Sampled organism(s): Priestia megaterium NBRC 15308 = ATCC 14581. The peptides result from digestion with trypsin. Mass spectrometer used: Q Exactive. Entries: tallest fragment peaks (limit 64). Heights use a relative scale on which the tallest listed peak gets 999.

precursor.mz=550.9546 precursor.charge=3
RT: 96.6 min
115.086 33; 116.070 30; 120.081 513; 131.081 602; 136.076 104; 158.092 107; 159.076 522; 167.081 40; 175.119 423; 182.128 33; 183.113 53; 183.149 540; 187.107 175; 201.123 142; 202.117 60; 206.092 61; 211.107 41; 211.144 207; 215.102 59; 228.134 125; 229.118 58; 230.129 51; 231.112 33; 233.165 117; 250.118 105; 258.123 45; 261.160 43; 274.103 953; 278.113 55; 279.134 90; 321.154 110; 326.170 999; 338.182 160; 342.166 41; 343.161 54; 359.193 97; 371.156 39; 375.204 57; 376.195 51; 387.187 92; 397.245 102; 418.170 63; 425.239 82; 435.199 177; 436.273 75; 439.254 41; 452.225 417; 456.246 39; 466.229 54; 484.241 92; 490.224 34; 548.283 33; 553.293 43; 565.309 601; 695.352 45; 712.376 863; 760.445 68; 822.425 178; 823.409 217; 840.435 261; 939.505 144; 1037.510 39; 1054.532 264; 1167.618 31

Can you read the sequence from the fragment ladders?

Taking the precursor at m/z 550.9546 with its charge of 3+, we get a neutral mass of 1649.842 Da.

y-ion series, C-terminus onward, starting at 19.018 (water plus a proton):
y1 175.119: +156.101 = R
y2 338.182: +163.063 = Y
y3 452.225: +114.043 = N
y4 565.309: +113.084 = L/I
y5 712.376: +147.067 = F
y6 840.435: +128.059 = Q
y7 939.505: +99.070 = V
y8 1054.532: +115.027 = D
y9 1167.618: +113.086 = L/I
Interval from the last y ion to the full peptide (MH+): 483.23 = residues left unassigned

Reading the b ions from the N-terminus, with a proton (1.007) as the start:
b2 159.076: +158.069 = a gap that fits A + S, or G + T (order open)
b3 274.103: +115.027 = D
b4 387.187: +113.084 = L/I
b5 484.241: +97.054 = P

From these steps alone: [gap 158.069]DLPLDVQFLNYR. Leu and Ile weigh the same, so both are written L.

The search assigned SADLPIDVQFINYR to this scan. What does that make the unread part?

158.069 Da is SA, whose residues add up to 158.069.
Calculated mass 1649.841 Da; observed 1649.842 Da.

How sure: firm
Ions assigned: 120.081 [immonium F]; 131.081 [a2]; 136.076 [immonium Y]; 158.092 [y1-NH3]; 159.076 [b2]; 175.119 [y1]; 183.149 [LP-CO internal]; 187.107 [DV-CO internal]; 201.123 [DL-CO internal]; 211.144 [LP internal]; 215.102 [DV internal]; 228.134 [VQ internal]; 229.118 [DL internal]; 233.165 [FI-CO internal]; 250.118 [NY-CO internal]; 261.160 [FI internal]; 274.103 [b3]; 278.113 [NY internal]; 321.154 [y2-NH3]; 326.170 [DLP internal]; 338.182 [y2]; 343.161 [DVQ internal]; 359.193 [a4]; 375.204 [VQF internal]; 387.187 [b4]; 425.239 [PIDV internal]; 435.199 [y3-NH3]; 439.254 [DLPI internal]; 452.225 [y3]; 456.246 [a5]; 466.229 [b5-H2O]; 484.241 [b5]; 548.283 [y4-NH3]; 553.293 [PIDVQ internal]; 565.309 [y4]; 695.352 [y5-NH3]; 712.376 [y5]; 823.409 [y6-NH3]; 840.435 [y6]; 939.505 [y7]; 1037.510 [y8-NH3]; 1054.532 [y8]; 1167.618 [y9]